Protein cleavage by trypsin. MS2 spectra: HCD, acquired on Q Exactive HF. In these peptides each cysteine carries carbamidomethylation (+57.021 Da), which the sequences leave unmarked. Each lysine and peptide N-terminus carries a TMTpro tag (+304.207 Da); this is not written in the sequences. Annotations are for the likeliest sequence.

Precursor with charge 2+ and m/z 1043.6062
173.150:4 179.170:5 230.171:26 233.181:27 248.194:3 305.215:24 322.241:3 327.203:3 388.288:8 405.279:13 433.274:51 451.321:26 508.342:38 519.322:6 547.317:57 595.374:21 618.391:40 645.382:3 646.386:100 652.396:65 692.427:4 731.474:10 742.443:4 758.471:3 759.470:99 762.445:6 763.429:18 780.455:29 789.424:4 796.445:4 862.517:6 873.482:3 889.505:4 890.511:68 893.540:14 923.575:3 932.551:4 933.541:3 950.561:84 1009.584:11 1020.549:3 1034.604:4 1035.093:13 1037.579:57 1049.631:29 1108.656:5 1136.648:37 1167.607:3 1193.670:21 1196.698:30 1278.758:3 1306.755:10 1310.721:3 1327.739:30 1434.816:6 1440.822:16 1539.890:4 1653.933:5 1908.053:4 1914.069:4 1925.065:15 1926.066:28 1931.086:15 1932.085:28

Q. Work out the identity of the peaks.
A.
646.386 → b3+
759.470 → b4+
950.561 → y7+
890.511 → b5+
652.396 → y4+
547.317 → b2+
1037.579 → b6+
433.274 → b1+
618.391 → a3+
508.342 → y2+
1136.648 → b7+
1327.739 → y10+
1196.698 → y9+
780.455 → y5+
1049.631 → y8+
451.321 → y1+
305.215 → whole tag
595.374 → y3+
1193.670 → b8+
763.429 → y5-NH3+
1440.822 → y11+
893.540 → y6+
1035.093 → parent-NH3++
405.279 → a1+
1009.584 → a6+
1306.755 → b9+
731.474 → a4+
519.322 → a2+
862.517 → a5+
762.445 → y5-H2O+
1434.816 → b10+
1653.933 → y13+
1108.656 → a7+
1539.890 → y12+
932.551 → y7-H2O+
1034.604 → parent-H2O++
742.443 → b4-NH3+
873.482 → b5-NH3+
933.541 → y7-NH3+
327.203 → internal-NVI
1020.549 → b6-NH3+
1310.721 → y10-NH3+
1278.758 → a9+

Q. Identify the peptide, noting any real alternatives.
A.
1) QNVIMFVGLQGSGK - high, 99%